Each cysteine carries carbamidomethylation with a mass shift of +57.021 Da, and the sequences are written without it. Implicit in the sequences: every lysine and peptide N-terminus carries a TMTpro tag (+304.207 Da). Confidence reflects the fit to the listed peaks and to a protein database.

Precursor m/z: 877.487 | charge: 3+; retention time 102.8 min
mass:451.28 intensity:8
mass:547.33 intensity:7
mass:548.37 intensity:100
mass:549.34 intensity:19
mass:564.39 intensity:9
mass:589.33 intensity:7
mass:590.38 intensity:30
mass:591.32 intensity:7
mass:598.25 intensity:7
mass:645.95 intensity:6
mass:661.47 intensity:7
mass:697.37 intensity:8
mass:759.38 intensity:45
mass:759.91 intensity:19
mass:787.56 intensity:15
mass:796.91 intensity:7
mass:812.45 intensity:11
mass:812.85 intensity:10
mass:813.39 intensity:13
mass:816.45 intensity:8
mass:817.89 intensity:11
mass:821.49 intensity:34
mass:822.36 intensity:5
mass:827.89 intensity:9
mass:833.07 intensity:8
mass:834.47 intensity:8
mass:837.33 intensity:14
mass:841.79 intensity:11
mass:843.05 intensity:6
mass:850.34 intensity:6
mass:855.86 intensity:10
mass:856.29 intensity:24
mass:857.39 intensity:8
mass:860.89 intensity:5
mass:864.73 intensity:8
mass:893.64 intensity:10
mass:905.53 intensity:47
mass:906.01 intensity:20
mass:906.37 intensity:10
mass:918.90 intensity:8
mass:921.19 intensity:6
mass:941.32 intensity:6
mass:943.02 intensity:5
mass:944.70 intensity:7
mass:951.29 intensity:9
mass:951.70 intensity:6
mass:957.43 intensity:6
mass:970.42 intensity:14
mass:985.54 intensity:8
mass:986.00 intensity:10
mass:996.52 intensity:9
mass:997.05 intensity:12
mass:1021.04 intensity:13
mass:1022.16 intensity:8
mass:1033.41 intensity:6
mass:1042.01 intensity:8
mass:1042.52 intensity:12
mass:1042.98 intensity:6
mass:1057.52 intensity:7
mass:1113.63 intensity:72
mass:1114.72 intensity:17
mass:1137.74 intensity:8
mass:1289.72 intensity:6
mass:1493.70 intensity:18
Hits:
  WVPETPVPGSDLQVCLPK - high
Chemical formula: C108[13C]14H194N24[15N]4O33S
Calculated monoisotopic mass: 2629.4435 Da
Bonds covered: 8 of 17
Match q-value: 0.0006
Fragment matches:
451.28: y1
548.37: y2
549.34: y2 13C
590.38: b2
591.32: b2 13C
661.47: y3
759.38: y11++
816.45: b4
821.49: y4
822.36: y4 13C
856.29: b13++
905.53: b14++
986.00: b15++
996.52: b6-H2O
1021.04: y16++
1042.52: b16++
1113.63: b7
1114.72: b7 13C

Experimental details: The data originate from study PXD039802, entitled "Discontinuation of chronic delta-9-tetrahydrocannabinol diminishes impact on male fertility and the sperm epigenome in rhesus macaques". The sample comes from Macaca mulatta. Sample details: run type: fraction series; material: seminal fluid; mixed conditions: pre-THC, moderate THC, heavy THC and post-discontinuation samples plus pooled reference. Enzymatic digestion was performed using trypsin. Measurements were performed with Orbitrap Fusion as the instrument. Fragment tolerance: 0.5 m/z.